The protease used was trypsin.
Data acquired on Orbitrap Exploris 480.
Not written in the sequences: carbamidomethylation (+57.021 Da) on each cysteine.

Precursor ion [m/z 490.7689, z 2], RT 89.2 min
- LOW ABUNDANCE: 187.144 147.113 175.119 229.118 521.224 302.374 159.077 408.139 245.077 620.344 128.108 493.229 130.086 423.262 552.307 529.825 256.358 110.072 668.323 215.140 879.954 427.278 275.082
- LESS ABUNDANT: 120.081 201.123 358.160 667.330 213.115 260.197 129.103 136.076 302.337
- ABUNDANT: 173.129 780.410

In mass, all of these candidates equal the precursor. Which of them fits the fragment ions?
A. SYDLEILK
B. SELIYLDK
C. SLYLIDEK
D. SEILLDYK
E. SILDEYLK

Best fit: E
Matches (b and y ions) = 2 for A, 1 for B, 3 for C, 1 for D and 7 for E.

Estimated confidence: 99%
Ions assigned: y1-18 129.10, y1-17 130.09, imm. Y 136.08, y1 147.11, a2 173.13, b2 201.12, LD internal 229.12, DE internal 245.08, y2 260.20, LDE internal 358.16, DEY internal 408.14, y3 423.26, LDEY internal 521.22, y4 552.31, y5 667.33, y6 780.41